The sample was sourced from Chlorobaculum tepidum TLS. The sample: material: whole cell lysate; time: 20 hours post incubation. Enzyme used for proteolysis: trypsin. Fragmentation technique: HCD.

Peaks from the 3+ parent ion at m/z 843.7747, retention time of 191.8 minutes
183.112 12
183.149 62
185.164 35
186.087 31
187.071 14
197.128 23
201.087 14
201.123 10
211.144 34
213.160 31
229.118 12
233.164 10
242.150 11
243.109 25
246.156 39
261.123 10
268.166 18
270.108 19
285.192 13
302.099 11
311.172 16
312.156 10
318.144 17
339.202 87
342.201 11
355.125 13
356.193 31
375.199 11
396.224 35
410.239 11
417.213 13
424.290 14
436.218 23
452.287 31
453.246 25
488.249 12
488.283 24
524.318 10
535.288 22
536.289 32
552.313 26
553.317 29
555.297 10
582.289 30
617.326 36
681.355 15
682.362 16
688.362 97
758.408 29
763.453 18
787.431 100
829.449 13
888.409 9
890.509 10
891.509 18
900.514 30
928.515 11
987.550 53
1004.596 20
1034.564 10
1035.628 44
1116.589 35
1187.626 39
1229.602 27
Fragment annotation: a2 185.164, b2 213.160, y2 246.156, int. GDE 302.099, int. PYG 318.144, b3 342.201, y3 375.199, int. PYGV 417.213, int. PYGVA 488.249, y4 488.283, y5 617.326, y6 688.362, b7 758.408, y7 787.431, b8 829.449, y8 900.514, b9 928.515, y9 987.550, y10 1116.589, y11 1187.626, b12 1229.602
Possible peptides:
1) LVEPYGVAVGDEIAESLVAELEAR, 99%
Calculated monoisotopic mass: 2528.3010 Da; Cleavages seen: 16 of 23; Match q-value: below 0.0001; Organism: Chlorobaculum tepidum; Precursor neutral mass: 2528.302 Da; Order not shown by the fragments: L1-V2, P4-V7, G10-E12, A23-R24